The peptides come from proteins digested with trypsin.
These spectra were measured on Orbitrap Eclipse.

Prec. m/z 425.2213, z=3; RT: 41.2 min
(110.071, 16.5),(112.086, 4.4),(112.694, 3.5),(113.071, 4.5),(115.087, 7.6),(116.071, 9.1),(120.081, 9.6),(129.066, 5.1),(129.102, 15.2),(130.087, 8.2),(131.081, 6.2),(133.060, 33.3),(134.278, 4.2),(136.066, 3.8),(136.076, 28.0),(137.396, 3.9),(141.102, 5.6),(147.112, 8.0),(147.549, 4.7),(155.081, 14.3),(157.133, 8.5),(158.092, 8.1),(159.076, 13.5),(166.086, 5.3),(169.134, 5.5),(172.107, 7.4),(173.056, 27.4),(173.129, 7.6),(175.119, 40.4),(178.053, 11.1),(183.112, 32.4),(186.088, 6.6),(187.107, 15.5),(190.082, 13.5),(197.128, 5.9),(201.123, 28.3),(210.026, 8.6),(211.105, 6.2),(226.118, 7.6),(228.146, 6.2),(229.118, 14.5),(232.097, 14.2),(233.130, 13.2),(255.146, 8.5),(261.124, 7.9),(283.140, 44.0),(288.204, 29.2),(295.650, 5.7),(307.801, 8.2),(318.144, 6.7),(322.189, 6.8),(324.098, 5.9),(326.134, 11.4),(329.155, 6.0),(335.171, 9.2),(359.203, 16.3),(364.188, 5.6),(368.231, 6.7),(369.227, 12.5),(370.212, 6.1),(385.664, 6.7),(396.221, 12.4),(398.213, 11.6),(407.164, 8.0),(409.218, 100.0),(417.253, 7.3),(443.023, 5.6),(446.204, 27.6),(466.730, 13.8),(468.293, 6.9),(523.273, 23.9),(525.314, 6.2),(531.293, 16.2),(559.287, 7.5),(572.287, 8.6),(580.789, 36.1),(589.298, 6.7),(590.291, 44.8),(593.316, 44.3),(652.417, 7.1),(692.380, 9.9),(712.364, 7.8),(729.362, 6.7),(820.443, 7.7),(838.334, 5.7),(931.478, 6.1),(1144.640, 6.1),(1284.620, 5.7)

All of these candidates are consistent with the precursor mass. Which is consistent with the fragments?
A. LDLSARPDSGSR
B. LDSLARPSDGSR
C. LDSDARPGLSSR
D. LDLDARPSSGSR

D
Number of matched b and y ions: 6 for A, 5 for B, 4 for C and 8 for D.

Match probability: 99%
Ions assigned: 175.119 = y1, 590.291 = y6, 295.650 = y6 2+, 409.218 = y8 2+, 466.730 = y9 2+, 523.273 = y10 2+, 580.789 = y11 2+, 229.118 = b2, 158.092 = y1-NH3, 572.287 = y6-H2O, 729.362 = y7-NH3, 211.105 = b2-H2O, 201.123 = a2, 112.086 = imm R-NH3